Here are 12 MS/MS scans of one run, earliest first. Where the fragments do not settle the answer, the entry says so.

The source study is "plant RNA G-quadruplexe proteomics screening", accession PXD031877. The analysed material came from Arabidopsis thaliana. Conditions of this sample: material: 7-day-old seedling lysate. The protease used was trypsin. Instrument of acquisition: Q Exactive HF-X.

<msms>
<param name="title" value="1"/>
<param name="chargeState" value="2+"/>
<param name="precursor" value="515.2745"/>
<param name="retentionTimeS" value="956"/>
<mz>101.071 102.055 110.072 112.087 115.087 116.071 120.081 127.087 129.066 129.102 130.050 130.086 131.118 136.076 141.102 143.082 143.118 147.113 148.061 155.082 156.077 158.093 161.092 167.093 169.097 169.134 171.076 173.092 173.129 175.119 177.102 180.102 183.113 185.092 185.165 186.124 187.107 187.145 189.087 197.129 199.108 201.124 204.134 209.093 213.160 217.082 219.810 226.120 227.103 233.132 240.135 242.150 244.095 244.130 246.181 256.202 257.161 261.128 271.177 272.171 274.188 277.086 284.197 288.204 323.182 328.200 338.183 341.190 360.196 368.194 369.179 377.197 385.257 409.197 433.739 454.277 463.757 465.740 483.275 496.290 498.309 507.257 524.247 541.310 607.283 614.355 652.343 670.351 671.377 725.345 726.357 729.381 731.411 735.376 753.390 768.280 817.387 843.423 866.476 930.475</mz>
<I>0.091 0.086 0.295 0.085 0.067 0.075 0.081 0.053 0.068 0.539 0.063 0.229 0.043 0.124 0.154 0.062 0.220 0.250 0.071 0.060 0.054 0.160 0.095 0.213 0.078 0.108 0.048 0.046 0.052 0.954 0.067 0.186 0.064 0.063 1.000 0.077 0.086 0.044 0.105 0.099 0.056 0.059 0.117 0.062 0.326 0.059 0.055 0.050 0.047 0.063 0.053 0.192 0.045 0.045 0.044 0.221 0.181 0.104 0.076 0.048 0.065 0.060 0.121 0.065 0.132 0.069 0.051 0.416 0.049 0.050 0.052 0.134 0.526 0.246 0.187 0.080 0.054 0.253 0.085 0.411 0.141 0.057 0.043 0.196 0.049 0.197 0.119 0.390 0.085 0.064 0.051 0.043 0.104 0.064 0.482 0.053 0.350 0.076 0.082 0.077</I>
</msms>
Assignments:
ion	m/z
y1+ +K	147.113
y2+ +H[Carbamidomethyl]	341.190
y3+ +I	454.277
y4+ +S	541.310
y5+ +E	670.351
y6+ +M[Oxidation]	817.387
y6++	409.197
y7+ +L	930.475
y7++	465.740
b2+ +VL	213.160
b3+ +M[Oxidation]	360.196
y1-H2O+	129.102
y1-NH3+	130.086
y2-H2O+	323.182
y5-H2O+	652.343
y6-CH4SO+	753.390
y6-CH4SO++	377.197
y7-CH4SO+	866.476
y7-CH4SO++	433.739
a2+	185.165
prec-CH4SO++	483.275
int. ESIH[Carbamidomethyl]	524.247
Imm-E	102.055
Imm-H	110.072
Match: VLM[Oxidation]ESIH[Carbamidomethyl]K, 75% or other, 25%
Precursor neutral mass: 1028.534 Da

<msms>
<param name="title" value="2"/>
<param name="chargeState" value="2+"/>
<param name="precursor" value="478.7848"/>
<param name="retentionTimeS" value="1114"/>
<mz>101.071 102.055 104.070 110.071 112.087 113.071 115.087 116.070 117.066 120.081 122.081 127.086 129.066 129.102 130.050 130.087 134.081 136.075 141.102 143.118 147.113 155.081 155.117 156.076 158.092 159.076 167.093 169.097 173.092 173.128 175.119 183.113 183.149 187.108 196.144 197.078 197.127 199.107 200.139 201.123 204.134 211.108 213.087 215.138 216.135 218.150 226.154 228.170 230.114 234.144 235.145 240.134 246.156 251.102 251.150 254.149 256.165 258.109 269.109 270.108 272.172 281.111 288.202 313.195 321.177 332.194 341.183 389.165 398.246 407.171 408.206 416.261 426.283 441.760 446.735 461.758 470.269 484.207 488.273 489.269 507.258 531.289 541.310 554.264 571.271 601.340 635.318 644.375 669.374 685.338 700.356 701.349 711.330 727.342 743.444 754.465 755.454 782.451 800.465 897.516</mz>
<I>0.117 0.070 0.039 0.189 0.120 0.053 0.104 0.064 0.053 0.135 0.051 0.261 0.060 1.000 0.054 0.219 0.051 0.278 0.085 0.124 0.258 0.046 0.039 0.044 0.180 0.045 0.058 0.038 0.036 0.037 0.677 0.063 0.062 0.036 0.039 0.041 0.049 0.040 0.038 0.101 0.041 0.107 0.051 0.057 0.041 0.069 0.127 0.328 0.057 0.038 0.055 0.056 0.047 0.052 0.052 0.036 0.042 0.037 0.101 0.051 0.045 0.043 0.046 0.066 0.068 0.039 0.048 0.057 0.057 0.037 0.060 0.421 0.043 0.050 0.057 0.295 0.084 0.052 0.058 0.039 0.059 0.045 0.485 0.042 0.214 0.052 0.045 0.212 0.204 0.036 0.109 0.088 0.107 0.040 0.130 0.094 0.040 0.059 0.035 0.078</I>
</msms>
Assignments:
ion	m/z
y1+ +R	175.119
y2+ +I	288.202
y3+ +Q	416.261
y4+ +D	531.289
y5+ +I	644.375
y6+ +V	743.444
b2+ +[Carbamidomethyl]-RV	313.195
b3+ +I	426.283
b4+ +D	541.310
b5+ +Q	669.374
b6+ +I	782.451
y1-NH3+	158.092
prec-NH3++	470.269
Imm-Q	101.071
Imm-R-NH3	112.087
Match: [Carbamidomethyl]-RVIDQIR, 70% or other, 30%
Precursor neutral mass: 955.555 Da

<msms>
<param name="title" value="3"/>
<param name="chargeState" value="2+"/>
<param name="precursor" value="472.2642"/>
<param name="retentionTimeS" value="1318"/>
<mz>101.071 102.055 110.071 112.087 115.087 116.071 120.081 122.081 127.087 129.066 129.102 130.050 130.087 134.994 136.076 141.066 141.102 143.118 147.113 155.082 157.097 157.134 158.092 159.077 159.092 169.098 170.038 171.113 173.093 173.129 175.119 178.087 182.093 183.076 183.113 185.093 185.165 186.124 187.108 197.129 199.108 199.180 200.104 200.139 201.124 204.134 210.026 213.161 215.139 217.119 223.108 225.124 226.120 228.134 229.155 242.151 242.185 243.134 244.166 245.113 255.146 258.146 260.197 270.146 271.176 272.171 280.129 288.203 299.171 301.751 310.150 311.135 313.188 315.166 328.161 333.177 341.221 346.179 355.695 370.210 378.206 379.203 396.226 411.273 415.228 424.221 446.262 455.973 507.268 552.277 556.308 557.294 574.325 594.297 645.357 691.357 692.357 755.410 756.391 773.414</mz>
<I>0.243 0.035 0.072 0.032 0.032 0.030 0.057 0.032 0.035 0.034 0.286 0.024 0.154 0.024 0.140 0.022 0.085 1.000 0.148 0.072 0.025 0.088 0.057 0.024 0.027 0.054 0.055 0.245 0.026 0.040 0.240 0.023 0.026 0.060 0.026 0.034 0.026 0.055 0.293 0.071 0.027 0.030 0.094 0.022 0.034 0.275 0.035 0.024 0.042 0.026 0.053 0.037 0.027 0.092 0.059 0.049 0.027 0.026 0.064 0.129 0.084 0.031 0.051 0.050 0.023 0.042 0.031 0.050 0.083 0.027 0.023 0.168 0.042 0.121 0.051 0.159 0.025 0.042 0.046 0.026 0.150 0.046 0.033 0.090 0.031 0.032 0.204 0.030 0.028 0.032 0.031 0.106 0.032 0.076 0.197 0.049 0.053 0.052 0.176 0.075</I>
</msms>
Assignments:
ion	m/z
y1+ +K	147.113
y2+ +E[Carbamidomethyl]	333.177
y3+ +L	446.262
y4+ +Q	574.325
y5+ +A	645.357
y6+ +Q	773.414
b2+ +GI	171.113
b3+ +Q	299.171
b4+ +A	370.210
y1-H2O+	129.102
y1-NH3+	130.087
y2-H2O+	315.166
y4-H2O+	556.308
y4-NH3+	557.294
y6-H2O+	755.410
y6-NH3+	756.391
y6-H2O++	378.206
a2+	143.118
a3+	271.176
int. IQA	313.188
int. QAQ	328.161
Imm-Q	101.071
Match: GIQAQLE[Carbamidomethyl]K, 60% or GIQAQLEK[Carbamidomethyl], 15% or other, 25%
Localization is not certain.
Precursor neutral mass: 942.514 Da

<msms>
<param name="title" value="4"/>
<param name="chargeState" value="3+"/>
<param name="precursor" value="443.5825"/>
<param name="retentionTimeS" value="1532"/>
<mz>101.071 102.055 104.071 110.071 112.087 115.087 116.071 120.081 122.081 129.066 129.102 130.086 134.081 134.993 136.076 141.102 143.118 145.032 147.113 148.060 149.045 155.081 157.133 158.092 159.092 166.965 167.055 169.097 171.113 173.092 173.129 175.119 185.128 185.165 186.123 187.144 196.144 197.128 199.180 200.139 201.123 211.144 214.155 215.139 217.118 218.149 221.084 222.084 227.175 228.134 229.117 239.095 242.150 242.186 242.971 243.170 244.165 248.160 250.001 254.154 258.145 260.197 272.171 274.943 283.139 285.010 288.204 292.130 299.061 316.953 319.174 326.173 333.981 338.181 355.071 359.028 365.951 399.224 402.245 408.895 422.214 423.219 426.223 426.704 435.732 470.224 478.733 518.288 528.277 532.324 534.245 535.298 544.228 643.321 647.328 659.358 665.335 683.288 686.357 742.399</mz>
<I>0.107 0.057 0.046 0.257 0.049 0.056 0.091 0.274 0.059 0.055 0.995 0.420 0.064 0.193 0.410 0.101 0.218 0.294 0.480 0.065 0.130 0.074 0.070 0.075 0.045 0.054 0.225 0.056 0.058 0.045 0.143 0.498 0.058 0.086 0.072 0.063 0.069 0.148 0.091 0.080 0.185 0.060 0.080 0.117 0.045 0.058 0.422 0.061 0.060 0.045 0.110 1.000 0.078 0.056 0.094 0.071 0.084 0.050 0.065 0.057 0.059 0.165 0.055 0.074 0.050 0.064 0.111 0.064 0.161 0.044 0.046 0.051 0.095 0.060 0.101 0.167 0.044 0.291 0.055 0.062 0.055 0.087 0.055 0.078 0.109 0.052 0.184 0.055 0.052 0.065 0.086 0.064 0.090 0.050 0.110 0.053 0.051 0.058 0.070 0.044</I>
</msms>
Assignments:
ion	m/z
y1+ +K	147.113
y2+ +L	260.197
y3++ +I	187.144
b4+	528.277
b5+ +H	665.335
b7++ +YQ	478.733
y1-H2O+	129.102
y1-NH3+	130.086
y2-H2O+	242.186
y2-NH3+	243.170
b2-NH3+	283.139
b5-H2O+	647.328
b7-NH3++	470.224
a2+	272.171
Imm-Q	101.071
Imm-H	110.071
Imm-Y	136.076
Match: [Carbamidomethyl]-NKLDHYQILK, 60% or NK[Carbamidomethyl]LDHYQILK, 15% or other, 25%
Localization is not certain.
Precursor neutral mass: 1327.726 Da

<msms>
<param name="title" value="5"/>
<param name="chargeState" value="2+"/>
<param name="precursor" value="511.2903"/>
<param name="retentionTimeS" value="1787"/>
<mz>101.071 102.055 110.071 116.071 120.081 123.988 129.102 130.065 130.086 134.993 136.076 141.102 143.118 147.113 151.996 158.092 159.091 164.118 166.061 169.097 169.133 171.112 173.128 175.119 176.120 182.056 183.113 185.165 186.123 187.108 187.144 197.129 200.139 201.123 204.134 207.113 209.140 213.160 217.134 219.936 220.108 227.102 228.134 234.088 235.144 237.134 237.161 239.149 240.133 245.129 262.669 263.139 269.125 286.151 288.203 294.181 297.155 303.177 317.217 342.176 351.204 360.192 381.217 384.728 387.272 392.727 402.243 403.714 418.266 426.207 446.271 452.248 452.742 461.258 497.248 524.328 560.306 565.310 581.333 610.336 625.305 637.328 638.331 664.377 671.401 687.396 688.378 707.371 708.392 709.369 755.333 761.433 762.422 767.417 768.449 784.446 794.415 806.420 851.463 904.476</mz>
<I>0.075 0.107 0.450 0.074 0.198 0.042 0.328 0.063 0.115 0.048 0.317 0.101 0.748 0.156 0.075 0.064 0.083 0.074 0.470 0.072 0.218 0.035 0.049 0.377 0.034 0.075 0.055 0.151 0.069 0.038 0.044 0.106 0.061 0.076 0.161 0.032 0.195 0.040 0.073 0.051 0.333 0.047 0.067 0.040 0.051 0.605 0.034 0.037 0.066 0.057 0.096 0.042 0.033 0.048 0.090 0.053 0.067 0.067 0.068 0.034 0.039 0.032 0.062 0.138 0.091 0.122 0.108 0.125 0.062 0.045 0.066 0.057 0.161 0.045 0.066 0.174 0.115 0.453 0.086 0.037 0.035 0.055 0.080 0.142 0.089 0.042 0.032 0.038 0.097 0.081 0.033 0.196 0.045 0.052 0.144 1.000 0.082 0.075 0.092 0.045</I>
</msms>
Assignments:
ion	m/z
y1+ +K	147.113
y2+ +G	204.134
y3+ +I	317.217
y4+ +T	418.266
y5+ +Y	581.333
y8+ +GNV	851.463
b1+ +[Carbamidomethyl]-L	171.112
b2+ +G	228.134
b3+ +N	342.176
y1-H2O+	129.102
y1-NH3+	130.086
y2-H2O+	186.123
y2-NH3+	187.108
y4-NH3++	201.123
a1+	143.118
a2+	200.139
Imm-Y	136.076
Match: [Carbamidomethyl]-LGNVYTIGK, 75% or other, 25%
Precursor neutral mass: 1020.566 Da

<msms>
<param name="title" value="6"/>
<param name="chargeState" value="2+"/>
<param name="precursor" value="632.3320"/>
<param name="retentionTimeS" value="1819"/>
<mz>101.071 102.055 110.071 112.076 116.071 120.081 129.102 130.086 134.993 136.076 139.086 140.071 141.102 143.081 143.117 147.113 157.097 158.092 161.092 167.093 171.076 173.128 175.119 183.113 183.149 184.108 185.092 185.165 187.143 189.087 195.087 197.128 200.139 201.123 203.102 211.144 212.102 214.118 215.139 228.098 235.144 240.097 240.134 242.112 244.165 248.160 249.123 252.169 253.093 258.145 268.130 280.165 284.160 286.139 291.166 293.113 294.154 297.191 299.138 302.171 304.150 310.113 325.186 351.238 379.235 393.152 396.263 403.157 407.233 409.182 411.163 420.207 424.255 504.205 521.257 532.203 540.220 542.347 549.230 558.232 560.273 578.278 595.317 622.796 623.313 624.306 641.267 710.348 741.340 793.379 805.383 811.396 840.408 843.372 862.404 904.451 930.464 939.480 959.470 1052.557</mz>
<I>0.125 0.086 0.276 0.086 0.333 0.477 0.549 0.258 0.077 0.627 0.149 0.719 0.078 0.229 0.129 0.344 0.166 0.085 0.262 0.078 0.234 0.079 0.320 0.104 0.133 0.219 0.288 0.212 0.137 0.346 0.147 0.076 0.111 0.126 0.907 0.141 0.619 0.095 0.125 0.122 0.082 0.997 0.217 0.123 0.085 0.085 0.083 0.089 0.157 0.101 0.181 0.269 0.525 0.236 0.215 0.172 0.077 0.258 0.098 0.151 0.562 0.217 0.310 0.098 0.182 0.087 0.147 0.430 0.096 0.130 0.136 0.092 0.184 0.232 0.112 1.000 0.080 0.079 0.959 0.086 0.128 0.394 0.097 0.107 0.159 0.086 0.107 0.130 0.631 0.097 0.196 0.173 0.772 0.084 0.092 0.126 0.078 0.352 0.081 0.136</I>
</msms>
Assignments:
ion	m/z
y1+ +K	147.113
y3+ +GS	291.166
y4+ +E	420.207
y5+ +T	521.257
y6+ +G	578.278
y7+ +Y	741.340
y8+ +V	840.408
y9+ +V	939.480
y10+ +L	1052.557
b2+ +[Carbamidomethyl]-GP	212.102
b3+ +L	325.186
b4+ +V	424.255
y1-H2O+	129.102
y1-NH3+	130.086
y6-H2O+	560.273
a2+	184.108
a3+	297.191
a4+	396.263
Imm-E	102.055
Imm-Y	136.076
Match: [Carbamidomethyl]-GPLVVYGTEGSK, 65% or other, 35%
Precursor neutral mass: 1262.649 Da

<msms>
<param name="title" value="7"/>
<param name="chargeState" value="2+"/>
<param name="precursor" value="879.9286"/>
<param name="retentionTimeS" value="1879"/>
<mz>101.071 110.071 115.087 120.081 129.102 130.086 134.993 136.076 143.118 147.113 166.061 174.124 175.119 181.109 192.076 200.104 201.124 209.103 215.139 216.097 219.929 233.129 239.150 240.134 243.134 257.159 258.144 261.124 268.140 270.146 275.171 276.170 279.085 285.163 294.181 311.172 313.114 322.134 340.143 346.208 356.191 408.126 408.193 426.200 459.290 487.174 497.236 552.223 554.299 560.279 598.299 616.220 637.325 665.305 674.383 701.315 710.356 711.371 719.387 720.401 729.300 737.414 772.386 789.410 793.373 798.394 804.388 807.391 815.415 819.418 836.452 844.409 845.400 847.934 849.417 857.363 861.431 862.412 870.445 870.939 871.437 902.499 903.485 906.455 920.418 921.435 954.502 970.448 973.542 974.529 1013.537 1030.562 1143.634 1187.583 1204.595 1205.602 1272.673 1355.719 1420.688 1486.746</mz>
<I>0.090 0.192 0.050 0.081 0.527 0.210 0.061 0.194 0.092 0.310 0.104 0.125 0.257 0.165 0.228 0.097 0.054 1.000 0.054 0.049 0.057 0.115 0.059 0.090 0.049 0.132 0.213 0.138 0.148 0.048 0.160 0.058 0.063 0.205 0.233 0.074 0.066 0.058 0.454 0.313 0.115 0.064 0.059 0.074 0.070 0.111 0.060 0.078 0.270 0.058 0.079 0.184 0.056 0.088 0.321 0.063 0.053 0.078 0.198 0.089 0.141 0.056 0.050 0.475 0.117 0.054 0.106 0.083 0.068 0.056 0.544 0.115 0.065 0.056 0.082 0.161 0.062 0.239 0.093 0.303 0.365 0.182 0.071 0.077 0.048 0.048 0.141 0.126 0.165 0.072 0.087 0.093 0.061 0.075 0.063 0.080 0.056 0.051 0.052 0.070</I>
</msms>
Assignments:
ion	m/z
y1+ +K	147.113
y2+ +Q	275.171
y3+ +A	346.208
y4+ +I	459.290
y7+ +GGT	674.383
y8+ +N[Deamidated]	789.410
y9+ +I	902.499
y11+ +IQ	1143.634
y12+ +E	1272.673
y13++ +M[Oxidation]	710.356
y15++ +HM	844.409
b2+ +AH	209.103
b3+ +M	340.143
b4+ +M[Oxidation]	487.174
b5+ +E	616.220
b6+ +I	729.300
b7+ +Q	857.363
b8+ +I	970.448
y1-H2O+	129.102
y1-NH3+	130.086
y2-H2O+	257.159
y2-NH3+	258.144
y8-NH3+	772.386
y13-CH4SO+	1355.719
y14-CH4SO+	1486.746
b3-H2O+	322.134
b5-CH4SO+	552.223
b6-CH4SO+	665.305
b8-CH4SO+	906.455
b14-CH4SO+	1420.688
a2+	181.109
a6+	701.315
prec-CH4SO++	847.934
int. AQ	200.104
int. TI	215.139
int. GGT	216.097
int. EI	243.134
int. MM[Oxidation]	279.085
int. MM[Oxidation]E	408.126
Imm-Q	101.071
Imm-H	110.071
Match: AHMM[Oxidation]EIQIN[Deamidated]GGTIAQK, 98%
Cleavages seen: 13 of 15; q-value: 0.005; Precursor neutral mass: 1757.843 Da

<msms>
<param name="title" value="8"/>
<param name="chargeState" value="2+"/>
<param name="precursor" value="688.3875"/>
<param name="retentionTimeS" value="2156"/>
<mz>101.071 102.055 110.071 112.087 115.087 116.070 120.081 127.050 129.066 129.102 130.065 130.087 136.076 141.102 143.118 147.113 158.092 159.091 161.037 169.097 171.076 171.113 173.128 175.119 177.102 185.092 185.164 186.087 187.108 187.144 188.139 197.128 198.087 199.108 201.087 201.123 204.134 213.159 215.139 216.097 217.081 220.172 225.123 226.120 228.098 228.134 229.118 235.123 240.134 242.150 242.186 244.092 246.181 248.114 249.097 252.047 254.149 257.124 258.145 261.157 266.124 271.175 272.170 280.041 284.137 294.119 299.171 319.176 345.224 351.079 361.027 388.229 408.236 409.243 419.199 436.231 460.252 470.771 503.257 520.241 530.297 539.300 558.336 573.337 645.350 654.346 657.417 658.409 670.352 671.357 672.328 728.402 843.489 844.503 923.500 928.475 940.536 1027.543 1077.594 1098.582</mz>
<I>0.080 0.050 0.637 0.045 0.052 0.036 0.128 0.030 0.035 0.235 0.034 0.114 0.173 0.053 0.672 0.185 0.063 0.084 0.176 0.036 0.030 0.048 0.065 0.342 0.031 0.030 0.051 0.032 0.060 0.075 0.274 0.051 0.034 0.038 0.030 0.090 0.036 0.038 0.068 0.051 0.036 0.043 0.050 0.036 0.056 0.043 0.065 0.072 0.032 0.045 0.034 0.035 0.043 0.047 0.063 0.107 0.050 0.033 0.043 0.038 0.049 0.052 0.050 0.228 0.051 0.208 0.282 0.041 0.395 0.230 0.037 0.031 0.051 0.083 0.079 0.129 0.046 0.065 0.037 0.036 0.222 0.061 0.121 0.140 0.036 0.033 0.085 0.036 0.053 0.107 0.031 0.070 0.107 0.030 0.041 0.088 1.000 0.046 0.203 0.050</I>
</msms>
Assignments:
ion	m/z
y1+ +R	175.119
y3+ +VN	388.229
y5+ +GI	558.336
y7+ +WV	843.489
y8+ +P	940.536
y8++	470.771
y9+ +H	1077.594
y9++	539.300
b1+ +[Carbamidomethyl]-L	171.113
b2+ +Q	299.171
b3+ +H	436.231
y1-NH3+	158.092
b3-NH3+	419.199
a1+	143.118
a2+	271.175
a3+	408.236
int. IV-CO	185.164
int. IV	213.159
int. QH	266.124
int. PW	284.137
Imm-Q	101.071
Imm-H	110.071
Imm-R-NH3	112.087
Imm-W	159.091
Match: [Carbamidomethyl]-LQHPWVGIVNR, 85% or other, 15%
Cleavages seen: 7 of 10; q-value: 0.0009; Precursor neutral mass: 1374.760 Da

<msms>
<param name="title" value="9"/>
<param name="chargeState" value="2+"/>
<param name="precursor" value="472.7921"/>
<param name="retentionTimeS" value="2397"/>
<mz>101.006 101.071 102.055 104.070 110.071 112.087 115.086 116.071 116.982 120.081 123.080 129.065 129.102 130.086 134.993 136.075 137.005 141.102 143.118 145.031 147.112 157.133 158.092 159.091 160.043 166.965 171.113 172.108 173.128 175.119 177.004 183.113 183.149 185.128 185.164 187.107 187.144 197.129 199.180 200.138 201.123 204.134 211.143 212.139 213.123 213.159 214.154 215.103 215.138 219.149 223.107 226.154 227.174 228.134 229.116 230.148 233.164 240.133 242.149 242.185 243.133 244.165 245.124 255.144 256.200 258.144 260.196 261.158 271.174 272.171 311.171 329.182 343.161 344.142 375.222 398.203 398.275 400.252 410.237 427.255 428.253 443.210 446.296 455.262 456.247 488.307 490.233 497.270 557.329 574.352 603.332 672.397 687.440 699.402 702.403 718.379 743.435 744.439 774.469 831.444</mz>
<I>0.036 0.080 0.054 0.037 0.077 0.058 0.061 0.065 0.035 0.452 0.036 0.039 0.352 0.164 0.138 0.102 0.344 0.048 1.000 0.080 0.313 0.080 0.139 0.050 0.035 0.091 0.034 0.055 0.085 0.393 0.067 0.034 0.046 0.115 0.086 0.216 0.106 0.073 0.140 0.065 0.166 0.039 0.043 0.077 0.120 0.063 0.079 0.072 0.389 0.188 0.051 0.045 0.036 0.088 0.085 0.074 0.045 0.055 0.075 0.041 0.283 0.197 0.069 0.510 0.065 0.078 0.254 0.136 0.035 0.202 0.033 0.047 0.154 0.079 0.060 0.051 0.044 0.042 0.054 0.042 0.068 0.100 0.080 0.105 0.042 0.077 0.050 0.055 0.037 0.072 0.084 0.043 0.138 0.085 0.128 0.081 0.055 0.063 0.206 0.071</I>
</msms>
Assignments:
ion	m/z
y1+ +K	147.112
y2+ +I	260.196
y4+ +SV	446.296
y5+ +Q	574.352
y6+ +I	687.440
y7+ +S	774.469
b1+ +[Carbamidomethyl]-L	171.113
b2+ +S	258.144
y1-H2O+	129.102
y1-NH3+	130.086
y2-H2O+	242.185
y4-NH3++	215.138
y5-NH3+	557.329
b2-H2O+	240.133
a1+	143.118
a2+	230.148
int. SIQ-H2O	311.171
int. SIQ	329.182
Imm-Q	101.071
Match: [Carbamidomethyl]-LSIQSVIK, 90%
Cleavages seen: 6 of 7; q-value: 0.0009; From protein: Protein EXORDIUM-like 3 (EXL3, Q9FHM9); Protein positions: 144-151; Precursor neutral mass: 943.570 Da

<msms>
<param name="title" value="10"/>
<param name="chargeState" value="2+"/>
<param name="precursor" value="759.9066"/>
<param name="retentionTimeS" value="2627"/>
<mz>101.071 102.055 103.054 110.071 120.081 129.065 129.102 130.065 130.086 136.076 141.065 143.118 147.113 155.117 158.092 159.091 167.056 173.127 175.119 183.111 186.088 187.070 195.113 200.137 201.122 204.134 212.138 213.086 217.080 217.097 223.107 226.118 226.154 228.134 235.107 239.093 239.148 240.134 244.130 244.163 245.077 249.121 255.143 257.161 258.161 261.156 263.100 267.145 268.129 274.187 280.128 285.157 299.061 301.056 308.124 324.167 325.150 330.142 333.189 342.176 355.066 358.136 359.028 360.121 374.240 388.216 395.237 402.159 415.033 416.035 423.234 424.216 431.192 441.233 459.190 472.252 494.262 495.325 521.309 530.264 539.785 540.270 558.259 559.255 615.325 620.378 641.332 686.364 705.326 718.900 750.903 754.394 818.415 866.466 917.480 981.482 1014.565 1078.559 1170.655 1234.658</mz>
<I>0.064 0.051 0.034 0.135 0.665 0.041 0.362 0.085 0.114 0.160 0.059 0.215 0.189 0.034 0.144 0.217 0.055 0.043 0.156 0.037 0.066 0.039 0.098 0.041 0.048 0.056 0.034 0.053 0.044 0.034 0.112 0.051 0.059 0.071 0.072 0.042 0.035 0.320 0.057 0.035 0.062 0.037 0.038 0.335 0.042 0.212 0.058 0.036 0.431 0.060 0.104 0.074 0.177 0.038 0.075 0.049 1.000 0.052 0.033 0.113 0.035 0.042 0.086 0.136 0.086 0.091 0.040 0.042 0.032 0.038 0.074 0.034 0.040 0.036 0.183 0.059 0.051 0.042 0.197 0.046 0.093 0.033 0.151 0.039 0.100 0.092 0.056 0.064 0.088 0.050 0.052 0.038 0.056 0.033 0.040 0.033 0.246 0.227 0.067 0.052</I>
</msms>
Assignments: nothing assigned
Match: not identified
Precursor neutral mass: 1517.799 Da

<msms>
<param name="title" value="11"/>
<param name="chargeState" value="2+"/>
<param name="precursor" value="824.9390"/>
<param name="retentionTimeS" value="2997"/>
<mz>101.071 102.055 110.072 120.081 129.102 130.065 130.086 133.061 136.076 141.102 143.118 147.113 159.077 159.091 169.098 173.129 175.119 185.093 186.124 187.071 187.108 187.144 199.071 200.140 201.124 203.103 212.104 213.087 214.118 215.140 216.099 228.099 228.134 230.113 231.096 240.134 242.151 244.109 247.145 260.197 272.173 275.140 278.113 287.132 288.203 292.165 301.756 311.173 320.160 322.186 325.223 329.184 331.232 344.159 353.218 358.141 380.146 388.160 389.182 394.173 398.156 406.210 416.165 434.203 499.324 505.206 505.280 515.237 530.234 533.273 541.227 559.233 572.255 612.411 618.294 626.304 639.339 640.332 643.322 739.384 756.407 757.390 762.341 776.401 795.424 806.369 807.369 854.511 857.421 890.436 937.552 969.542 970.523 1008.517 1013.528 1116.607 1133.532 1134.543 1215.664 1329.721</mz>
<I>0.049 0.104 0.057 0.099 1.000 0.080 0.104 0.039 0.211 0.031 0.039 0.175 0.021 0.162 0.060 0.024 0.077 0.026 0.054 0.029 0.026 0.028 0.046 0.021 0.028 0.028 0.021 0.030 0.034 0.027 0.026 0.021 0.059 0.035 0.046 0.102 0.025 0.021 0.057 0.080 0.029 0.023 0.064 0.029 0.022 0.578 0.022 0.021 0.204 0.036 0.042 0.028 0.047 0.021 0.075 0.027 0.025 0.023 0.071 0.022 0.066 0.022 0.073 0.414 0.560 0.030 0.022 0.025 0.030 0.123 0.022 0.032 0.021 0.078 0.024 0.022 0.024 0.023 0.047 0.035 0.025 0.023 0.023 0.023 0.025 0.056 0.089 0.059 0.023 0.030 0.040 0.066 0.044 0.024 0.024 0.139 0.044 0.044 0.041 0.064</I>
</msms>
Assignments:
ion	m/z
y1+ +K	147.113
y2+ +L	260.197
y3+ +A	331.232
y5+ +PA	499.324
y6+ +L	612.411
y8+ +NQ	854.511
y9+ +D	969.542
y10+ +F	1116.607
y11+ +V	1215.664
y12+ +N	1329.721
b2+ +[Carbamidomethyl]-VY	320.160
b3+ +N	434.203
b4+ +V	533.273
y1-NH3+	130.086
b9-NH3+	1133.532
a1+	129.102
a2+	292.165
a3+	406.210
a4+	505.280
int. PA-CO	141.102
int. PA	169.098
int. NV-CO	186.124
int. NV	214.118
int. PAA	240.134
int. QL	242.151
int. VF	247.145
int. YN	278.113
int. LPAA	353.218
int. FDNQ	505.206
Imm-Q	101.071
Imm-F	120.081
Imm-Y	136.076
b9-NH3+ 13C	1134.543
Match: [Carbamidomethyl]-VYNVFDNQLPAALK, 75% or other, 25%
Precursor neutral mass: 1647.863 Da

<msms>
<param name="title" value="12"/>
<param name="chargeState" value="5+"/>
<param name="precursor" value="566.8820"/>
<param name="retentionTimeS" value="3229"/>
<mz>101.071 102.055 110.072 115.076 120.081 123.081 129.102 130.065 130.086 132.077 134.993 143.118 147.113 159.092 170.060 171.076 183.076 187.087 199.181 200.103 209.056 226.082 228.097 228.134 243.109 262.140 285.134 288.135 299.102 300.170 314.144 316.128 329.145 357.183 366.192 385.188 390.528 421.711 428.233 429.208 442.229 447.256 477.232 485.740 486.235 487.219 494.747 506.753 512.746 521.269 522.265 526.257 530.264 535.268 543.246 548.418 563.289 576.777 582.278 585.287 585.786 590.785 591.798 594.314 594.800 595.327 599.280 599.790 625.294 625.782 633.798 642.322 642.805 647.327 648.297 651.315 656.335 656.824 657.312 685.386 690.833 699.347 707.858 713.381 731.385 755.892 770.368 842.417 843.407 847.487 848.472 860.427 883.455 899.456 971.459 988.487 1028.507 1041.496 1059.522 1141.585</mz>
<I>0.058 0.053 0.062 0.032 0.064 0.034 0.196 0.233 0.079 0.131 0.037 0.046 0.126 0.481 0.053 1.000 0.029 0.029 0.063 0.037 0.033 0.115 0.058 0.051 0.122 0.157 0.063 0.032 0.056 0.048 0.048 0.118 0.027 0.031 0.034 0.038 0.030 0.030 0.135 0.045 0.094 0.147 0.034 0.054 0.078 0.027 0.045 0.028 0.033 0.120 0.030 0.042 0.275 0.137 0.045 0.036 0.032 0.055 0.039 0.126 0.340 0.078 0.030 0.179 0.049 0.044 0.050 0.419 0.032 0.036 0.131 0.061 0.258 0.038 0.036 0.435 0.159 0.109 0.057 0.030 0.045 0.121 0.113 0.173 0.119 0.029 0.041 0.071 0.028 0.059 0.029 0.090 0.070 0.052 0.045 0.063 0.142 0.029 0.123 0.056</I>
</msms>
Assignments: nothing assigned
Match: no confident match
Precursor neutral mass: 2829.374 Da